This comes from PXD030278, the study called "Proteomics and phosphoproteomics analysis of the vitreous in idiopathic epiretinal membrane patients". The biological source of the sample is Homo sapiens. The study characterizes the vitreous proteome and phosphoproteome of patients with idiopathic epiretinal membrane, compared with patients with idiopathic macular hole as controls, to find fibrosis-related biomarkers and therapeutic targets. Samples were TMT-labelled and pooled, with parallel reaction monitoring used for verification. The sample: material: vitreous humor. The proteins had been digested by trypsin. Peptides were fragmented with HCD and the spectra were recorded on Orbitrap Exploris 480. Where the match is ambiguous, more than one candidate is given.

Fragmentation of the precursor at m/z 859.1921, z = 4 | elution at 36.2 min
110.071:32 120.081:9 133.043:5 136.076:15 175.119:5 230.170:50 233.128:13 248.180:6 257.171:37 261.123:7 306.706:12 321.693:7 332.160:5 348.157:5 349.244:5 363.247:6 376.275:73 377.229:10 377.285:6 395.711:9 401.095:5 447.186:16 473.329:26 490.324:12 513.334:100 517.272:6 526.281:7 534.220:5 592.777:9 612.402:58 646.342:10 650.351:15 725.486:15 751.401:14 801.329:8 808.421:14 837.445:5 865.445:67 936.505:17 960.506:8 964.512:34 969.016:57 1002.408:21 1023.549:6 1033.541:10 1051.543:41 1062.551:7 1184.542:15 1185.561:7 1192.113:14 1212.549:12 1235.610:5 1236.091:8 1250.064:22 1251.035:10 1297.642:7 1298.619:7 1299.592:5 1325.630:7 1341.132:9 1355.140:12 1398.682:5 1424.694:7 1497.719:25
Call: (tmt)-FLC(cam)TGGVSPYADPNTC(cam)RGDSGGPLIVHK(tmt) (90%)
Modified residues: a TMT 6/10/11-plex tag on the N-terminus, carbamidomethylation on C3, carbamidomethylation on C16 and a TMT 6/10/11-plex tag on K28
Formula: C144[13C]8H239N39[15N]2O45S2
Mass error: +2.0 ppm
Bonds covered: 13 of 27
Protein: Complement factor B (CFB, P00751)
Residues: 680-707
Precursor neutral mass: 3432.739 Da
Order taken from the database: F1-L2, P9-D12, P13-G22, P23-L24
Fragment annotation: imm H = 110.071, imm F = 120.081, imm C(cam) = 133.043, imm Y = 136.076, tag ion = 230.170, internal-PY-CO = 233.128, y(2)++ = 257.171, internal-PY = 261.123, y(3)++ = 306.706, internal-PYA = 332.160, internal-SPY = 348.157, a(1) = 349.244, y(4)++ = 363.247, y(1) = 376.275, internal-PYAD = 447.186, b(2) = 490.324, y(2) = 513.334, y(3) = 612.402, y(16)+++ = 646.342, b(3) = 650.351, y(4) = 725.486, b(4) = 751.401, b(5) = 808.421, a(6) = 837.445, b(6) = 865.445, y(16)-NH3++ = 960.506, b(7) = 964.512, y(16)++ = 969.016, a(8) = 1023.549, b(8)-H2O = 1033.541, b(8) = 1051.543, y(20)++ = 1192.113, b(21)-H2O++ = 1212.549, y(21)++ = 1235.610, b(22)++ = 1250.064, b(24)++ = 1355.140, b(12) = 1497.719